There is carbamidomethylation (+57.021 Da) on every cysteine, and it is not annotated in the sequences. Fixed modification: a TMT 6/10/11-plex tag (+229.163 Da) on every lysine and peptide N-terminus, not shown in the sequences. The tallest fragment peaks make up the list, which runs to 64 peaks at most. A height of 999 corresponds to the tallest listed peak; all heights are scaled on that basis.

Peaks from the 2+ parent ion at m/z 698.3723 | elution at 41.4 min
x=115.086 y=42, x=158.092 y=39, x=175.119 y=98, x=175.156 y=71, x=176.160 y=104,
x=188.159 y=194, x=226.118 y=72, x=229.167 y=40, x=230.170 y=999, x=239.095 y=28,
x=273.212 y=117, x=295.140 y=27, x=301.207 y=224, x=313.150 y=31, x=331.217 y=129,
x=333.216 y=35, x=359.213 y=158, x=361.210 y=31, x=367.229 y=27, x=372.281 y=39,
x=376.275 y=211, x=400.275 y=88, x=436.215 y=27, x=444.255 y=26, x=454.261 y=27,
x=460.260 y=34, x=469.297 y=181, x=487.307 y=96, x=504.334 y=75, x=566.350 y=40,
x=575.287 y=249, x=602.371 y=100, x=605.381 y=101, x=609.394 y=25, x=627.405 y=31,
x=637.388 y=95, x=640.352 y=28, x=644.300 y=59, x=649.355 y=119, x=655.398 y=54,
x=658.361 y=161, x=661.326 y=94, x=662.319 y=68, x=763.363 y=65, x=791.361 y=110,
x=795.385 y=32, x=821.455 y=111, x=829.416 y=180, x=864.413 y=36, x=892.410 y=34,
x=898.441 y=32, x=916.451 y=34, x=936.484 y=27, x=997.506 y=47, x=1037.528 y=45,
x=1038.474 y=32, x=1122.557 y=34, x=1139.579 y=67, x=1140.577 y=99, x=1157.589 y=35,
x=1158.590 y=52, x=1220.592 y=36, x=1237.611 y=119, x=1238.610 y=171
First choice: ETDSETQK, probability 99%
Modifications: only the fixed ones | Formula: C52[13C]8H100N12[15N]2O23 | Monoisotopic mass: 1394.7295 Da | Explained intensity: 43% | Bonds covered: 7 of 7 | Source protein: Erbin (ERBIN, Q96RT1) | Position in protein: 412-419 | Organism: Homo sapiens | Observed mass: 1394.730 Da
Fragment annotation: cleaved tag (230.170); b3 (575.287); y1 (376.275); b1 (359.213); a1 (331.217); y5 (821.455); b5 (791.361); y3 (605.381); y2-17 (487.307); y2 (504.334); b4 (662.319); a5 (763.363); y7 (1037.528); a6 (864.413); b6 (892.410); b2 (460.260); y6 (936.484)

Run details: The biological material was derived from Homo sapiens. Sample conditions: strain: KKU-213; material: biliary tract cancer cells; extract: whole proteome. The protease here was trypsin. The instrument in this experiment was Q Exactive.